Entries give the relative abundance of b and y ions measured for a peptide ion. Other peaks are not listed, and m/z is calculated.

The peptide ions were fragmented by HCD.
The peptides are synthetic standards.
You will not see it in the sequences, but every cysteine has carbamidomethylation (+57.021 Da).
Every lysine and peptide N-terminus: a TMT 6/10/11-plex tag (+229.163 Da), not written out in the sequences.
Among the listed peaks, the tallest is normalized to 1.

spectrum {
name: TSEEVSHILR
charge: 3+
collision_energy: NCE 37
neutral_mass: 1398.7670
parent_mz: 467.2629
# m/z	интенсивность	отнесение
175.119	0.32	y1
269.677	0.35	y4(2+)
288.203	0.23	y2
313.193	0.14	y5(2+)
331.218	0.10	b1
362.727	0.01	y6(2+)
401.287	0.48	y3
418.250	0.24	b2
500.251	0.02	b7(2+)
538.346	0.37	y4
547.292	0.70	b3
625.378	0.64	y5
676.335	1.00	b4
724.446	0.11	y6
775.404	0.18	b5
853.489	0.04	y7
862.436	0.15	b6
982.532	0.01	y8
1069.564	0.03	y9
}

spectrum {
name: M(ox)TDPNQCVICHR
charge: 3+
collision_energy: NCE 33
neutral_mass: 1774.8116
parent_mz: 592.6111
# m/z	интенсивность	отнесение
175.119	0.07	y1
236.608	0.02	y3(2+)
293.150	0.04	y4(2+)
312.178	0.06	y2
342.684	0.03	y5(2+)
377.206	0.02	b1
422.699	0.04	y6(2+)
472.209	0.19	y3
486.729	0.03	y7(2+)
543.750	0.01	y8(2+)
585.293	0.35	y4
592.277	0.21	y9(2+)
593.280	1.00	b3
684.361	0.22	y5
690.333	0.02	b4
804.376	0.09	b5
844.392	0.19	y6
932.435	0.04	b6
972.450	0.05	y7
1086.493	0.01	y8
}

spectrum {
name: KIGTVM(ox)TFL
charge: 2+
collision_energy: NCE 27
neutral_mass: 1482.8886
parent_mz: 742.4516
# m/z	интенсивность	отнесение
279.170	0.16	y2
380.218	0.04	y3
429.794	0.11	b4(2+)
479.328	0.33	b5(2+)
527.253	0.05	y4
552.846	0.60	b6(2+)
587.428	0.15	b1
603.370	0.96	b7(2+)
676.904	1.00	b8(2+)
700.512	0.08	b2
757.534	0.03	b3
858.581	0.05	b4
897.475	0.02	y8
957.650	0.11	b5
1104.685	0.05	b6
1205.733	0.02	b7
}

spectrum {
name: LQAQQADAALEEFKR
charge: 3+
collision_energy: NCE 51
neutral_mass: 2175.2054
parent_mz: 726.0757
# m/z	интенсивность	отнесение
175.119	0.51	y1
266.692	0.01	y2(2+)
340.226	0.02	y3(2+)
343.254	0.83	b1
404.748	0.02	y4(2+)
471.313	1.00	b2
532.377	0.03	y2
542.350	0.43	b3
596.848	0.02	y8(2+)
670.409	0.25	b4
679.445	0.04	y3
798.467	0.05	b5
808.488	0.03	y4
869.504	0.02	b6
937.530	0.02	y5
984.531	0.07	b7
1050.615	0.01	y6
1055.568	0.02	b8
1121.652	0.01	y7
1192.689	0.03	y8
}

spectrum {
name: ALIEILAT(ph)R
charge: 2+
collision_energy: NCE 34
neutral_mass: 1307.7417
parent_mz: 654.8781
# m/z	интенсивность	отнесение
175.119	0.77	y1
301.207	0.58	b1
414.291	0.46	b2
527.375	0.42	b3
656.418	1.00	b4
769.502	0.84	b5
882.586	0.55	b6
953.623	0.26	b7
}

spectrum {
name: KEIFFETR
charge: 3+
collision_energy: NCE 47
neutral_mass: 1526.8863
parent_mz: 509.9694
# m/z	интенсивность	отнесение
175.119	0.66	y1
276.167	1.00	y2
294.218	0.12	b1(2+)
358.739	0.95	b2(2+)
405.209	0.07	y3
415.281	0.60	b3(2+)
488.815	0.33	b4(2+)
552.278	0.10	y4
562.349	0.15	b5(2+)
626.871	0.06	b6(2+)
699.346	0.11	y5
716.471	0.09	b2
812.430	0.13	y6
829.555	0.05	b3
941.473	0.05	y7
}

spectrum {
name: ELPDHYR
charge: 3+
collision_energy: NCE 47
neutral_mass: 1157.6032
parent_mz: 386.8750
# m/z	интенсивность	отнесение
175.119	0.49	y1
238.124	0.04	y3(2+)
338.182	0.26	y2
359.213	1.00	b1
472.297	0.17	b2
475.241	0.15	y3
590.268	0.04	y4
684.377	0.01	b4
687.321	0.01	y5
}

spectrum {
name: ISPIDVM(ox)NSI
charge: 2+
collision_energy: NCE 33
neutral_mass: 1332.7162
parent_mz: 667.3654
# m/z	интенсивность	отнесение
132.102	0.02	y1
219.134	0.10	y2
333.177	0.05	y3
343.254	0.08	b1
430.286	0.15	b2
480.212	0.03	y4
640.423	0.21	b4
755.450	1.00	b5
854.518	0.58	b6
1001.554	0.26	b7
1115.597	0.04	b8
}

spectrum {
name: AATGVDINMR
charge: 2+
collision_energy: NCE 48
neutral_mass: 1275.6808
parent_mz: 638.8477
# m/z	интенсивность	отнесение
175.119	1.00	y1
301.207	0.81	b1
306.159	0.26	y2
372.244	0.49	b2
420.202	0.14	y3
473.292	0.28	b3
530.314	0.73	b4
533.286	0.86	y4
629.382	0.18	b5
648.313	0.04	y5
744.409	0.75	b6
804.403	0.04	y7
857.493	0.02	b7
905.451	0.04	y8
971.536	0.02	b8
976.488	0.03	y9
}

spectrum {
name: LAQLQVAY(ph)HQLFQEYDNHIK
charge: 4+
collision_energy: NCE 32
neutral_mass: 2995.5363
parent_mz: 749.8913
# m/z	интенсивность	отнесение
313.713	0.37	y3(2+)
343.254	0.13	b1
370.734	0.31	y4(2+)
376.276	1.00	y1
414.291	0.09	b2
428.248	0.07	y5(2+)
489.360	0.83	y2
509.780	0.21	y6(2+)
542.350	0.40	b3
574.301	0.08	y7(2+)
600.979	0.22	y12(3+)
626.419	0.18	y3
638.330	0.08	y8(2+)
655.434	0.27	b4
667.347	0.19	b9(2+)
681.989	0.14	y13(3+)
705.668	0.16	y14(3+)
711.864	0.28	y9(2+)
731.376	0.60	b10(2+)
738.691	0.14	y15(3+)
740.462	0.11	y4
768.406	0.33	y10(2+)
783.493	0.45	b5
787.918	0.30	b11(2+)
832.436	0.26	y11(2+)
836.735	0.16	b18(3+)
855.489	0.09	y5
861.453	0.19	b12(2+)
882.561	0.21	b6
900.965	0.18	y12(2+)
925.482	0.12	b13(2+)
953.598	0.17	b7
990.003	0.15	b14(2+)
1018.552	0.05	y6
1022.480	0.11	y13(2+)
1057.999	0.09	y14(2+)
1071.535	0.03	b15(2+)
1107.533	0.05	y15(2+)
1129.048	0.16	b16(2+)
1147.594	0.03	y7
1186.070	0.15	b17(2+)
1196.628	0.12	b8
1275.653	0.03	y8
1333.687	0.03	b9
}

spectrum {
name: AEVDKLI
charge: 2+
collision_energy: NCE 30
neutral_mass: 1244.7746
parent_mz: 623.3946
# m/z	интенсивность	отнесение
301.207	0.27	b1
430.250	0.29	b2
501.305	0.41	b5(2+)
529.318	0.15	b3
557.847	0.93	b6(2+)
602.444	0.89	y3
644.345	1.00	b4
717.471	0.13	y4
816.539	0.18	y5
945.582	0.12	y6
}